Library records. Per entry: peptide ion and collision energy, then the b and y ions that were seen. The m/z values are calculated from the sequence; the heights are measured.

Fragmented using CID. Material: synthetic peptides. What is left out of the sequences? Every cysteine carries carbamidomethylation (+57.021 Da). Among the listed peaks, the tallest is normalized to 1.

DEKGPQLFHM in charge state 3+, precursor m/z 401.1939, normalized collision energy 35
    479.252 1.00 (y8++)
    547.270 0.36 (y4)
    434.186 0.21 (y3)
    217.596 0.14 (y3++)
    245.077 0.12 (b2)
    526.762 0.07 (b9++)
    655.305 0.05 (b6)
    527.246 0.04 (b5)
    274.138 0.04 (y4++)
    287.117 0.03 (y2)
    430.193 0.02 (b4)
    543.774 0.02 (y9++)
    373.172 0.01 (b3)
    150.058 0.01 (y1)
    338.168 0.01 (y5++)
    264.127 0.01 (b5++)
    386.694 0.01 (y6++)
    675.328 0.01 (y5)
    829.403 0.01 (y7)
    768.389 0.01 (b7)
    772.381 0.01 (y6)
    187.090 0.01 (b3++)
    458.232 0.01 (b8++)
    915.457 0.01 (b8)
    328.156 0.01 (b6++)
    215.600 0.01 (b4++)
    144.062 0.01 (y2++)

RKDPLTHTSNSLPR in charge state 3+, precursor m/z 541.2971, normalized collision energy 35
    611.831 1.00 (y11++)
    400.230 0.72 (b3)
    424.741 0.33 (b7++)
    774.410 0.31 (y7)
    673.363 0.25 (y6)
    456.238 0.21 (y8++)
    475.264 0.18 (b8++)
    711.415 0.13 (b6)
    497.283 0.11 (b4)
    586.331 0.09 (y5)
    518.780 0.08 (b9++)
    472.288 0.08 (y4)
    911.469 0.08 (y8)
    272.172 0.07 (y2)
    610.367 0.07 (b5)
    724.386 0.06 (b13++)
    733.392 0.06 (y13++)
    675.860 0.05 (b12++)
    175.119 0.03 (y1)
    575.802 0.03 (b10++)
    385.256 0.03 (y3)
    356.211 0.03 (b6++)
    619.318 0.03 (b11++)
    669.344 0.03 (y12++)
    848.474 0.03 (b7)
    563.304 0.02 (y10++)
    1012.517 0.02 (y9)
    285.203 0.02 (b2)
    305.687 0.02 (b5++)
    249.145 0.02 (b4++)
    337.185 0.01 (y6++)
    949.521 0.01 (b8)
    193.132 0.01 (y3++)
    1222.654 0.01 (y11)
    1337.681 0.01 (y12)

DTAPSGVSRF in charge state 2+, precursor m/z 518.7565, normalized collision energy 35
    375.201 1.00 (y7++)
    749.394 0.83 (y7)
    410.719 0.47 (y8++)
    409.219 0.19 (y3)
    820.431 0.12 (y8)
    628.294 0.11 (b7)
    436.217 0.11 (b9++)
    871.427 0.08 (b9)
    288.119 0.08 (b3)
    565.309 0.06 (y5)
    217.082 0.04 (b2)
    652.341 0.04 (y6)
    508.288 0.03 (y4)
    322.187 0.03 (y2)
    166.086 0.02 (y1)
    472.204 0.02 (b5)
    385.172 0.02 (b4)
    715.326 0.01 (b8)
    529.225 0.01 (b6)
    461.243 0.01 (y9++)
    326.674 0.01 (y6++)

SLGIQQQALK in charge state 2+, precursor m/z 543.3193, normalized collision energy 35
    885.515 1.00 (y8)
    715.410 0.91 (y6)
    443.261 0.39 (y8++)
    587.351 0.26 (y5)
    371.229 0.20 (b4)
    201.123 0.19 (b2)
    939.526 0.19 (b9)
    258.145 0.17 (b3)
    459.293 0.12 (y4)
    331.234 0.11 (y3)
    499.287 0.10 (b5)
    358.208 0.09 (y6++)
    828.494 0.09 (y7)
    260.197 0.08 (y2)
    826.442 0.07 (b8)
    755.405 0.06 (b7)
    627.346 0.05 (b6)
    414.751 0.03 (y7++)
    294.179 0.01 (y5++)

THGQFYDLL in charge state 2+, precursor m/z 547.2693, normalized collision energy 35
    481.722 1.00 (b8++)
    962.437 0.31 (b8)
    849.353 0.25 (b7)
    734.326 0.11 (b6)
    425.180 0.08 (b7++)
    571.262 0.07 (b5)
    245.186 0.06 (y2)
    523.276 0.05 (y4)
    360.213 0.03 (y3)
    424.194 0.03 (b4)
    670.345 0.02 (y5)
    239.114 0.01 (b2)
    855.425 0.01 (y7)
    367.666 0.01 (b6++)
    296.135 0.01 (b3)
    798.403 0.01 (y6)
    212.601 0.01 (b4++)

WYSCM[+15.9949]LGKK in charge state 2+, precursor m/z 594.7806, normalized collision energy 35
    839.411 1.00 (y7)
    1042.448 0.18 (b8)
    350.150 0.17 (b2)
    501.741 0.12 (y8++)
    1002.475 0.11 (y8)
    420.209 0.11 (y7++)
    752.379 0.09 (y6)
    521.728 0.09 (b8++)
    744.248 0.06 (b5)
    445.313 0.05 (y4)
    857.332 0.05 (b6)
    914.354 0.05 (b7)
    332.229 0.04 (y3)
    437.182 0.04 (b3)
    275.208 0.02 (y2)
    223.160 0.01 (y4++)
    597.213 0.01 (b4)
    376.693 0.01 (y6++)

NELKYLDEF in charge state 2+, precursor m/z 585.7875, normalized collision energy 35
    927.482 1.00 (y7)
    503.248 0.58 (b8++)
    1005.489 0.56 (b8)
    814.398 0.54 (y6)
    761.419 0.51 (b6)
    357.177 0.46 (b3)
    244.093 0.42 (b2)
    686.303 0.27 (y5)
    876.446 0.26 (b7)
    410.156 0.19 (y3)
    485.272 0.10 (b4)
    295.129 0.08 (y2)
    648.335 0.08 (b5)
    523.240 0.07 (y4)
    438.727 0.05 (b7++)
    166.086 0.04 (y1)
    528.766 0.04 (y8++)
    464.245 0.04 (y7++)
    243.140 0.02 (b4++)
    1056.525 0.01 (y8)
    381.213 0.01 (b6++)

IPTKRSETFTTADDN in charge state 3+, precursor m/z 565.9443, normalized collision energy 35
    782.386 1.00 (b14++)
    783.316 0.87 (y7)
    667.359 0.48 (b12++)
    724.873 0.37 (b13++)
    631.841 0.20 (b11++)
    581.317 0.11 (b10++)
    530.793 0.10 (b9++)
    248.088 0.04 (y2)
    363.115 0.03 (y3)
    791.871 0.03 (y14++)
    535.199 0.03 (y5)
    434.152 0.02 (y4)
    457.259 0.01 (b8++)
    636.247 0.01 (y6)
    406.735 0.01 (b7++)
    743.344 0.01 (y13++)
    211.144 0.01 (b2)
    812.462 0.01 (b7)
    884.363 0.01 (y8)
    440.287 0.01 (b4)
    683.420 0.01 (b6)
    692.821 0.01 (y12++)
    312.192 0.01 (b3)
    1060.579 0.01 (b9)
    596.388 0.01 (b5)
    342.214 0.01 (b6++)
    913.510 0.01 (b8)
    1013.406 0.01 (y9)
    1161.626 0.01 (b10)

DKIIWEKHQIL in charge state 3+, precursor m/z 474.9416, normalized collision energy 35
    590.348 1.00 (y9++)
    646.362 0.39 (b10++)
    533.806 0.13 (y8++)
    638.398 0.12 (y5)
    357.213 0.11 (b3)
    525.790 0.09 (b8++)
    319.703 0.07 (y5++)
    384.224 0.07 (y6++)
    656.377 0.06 (b5)
    244.129 0.06 (b2)
    457.261 0.06 (b7++)
    245.186 0.05 (y2)
    785.419 0.05 (b6)
    328.692 0.04 (b5++)
    767.441 0.04 (y6)
    953.520 0.02 (y7)
    373.245 0.02 (y3)
    654.395 0.02 (y10++)
    477.264 0.01 (y7++)
    913.514 0.01 (b7)
    1050.573 0.01 (b8)
    1066.604 0.01 (y8)
    470.297 0.01 (b4)
    1178.632 0.01 (b9)
    132.102 0.01 (y1)
    179.110 0.01 (b3++)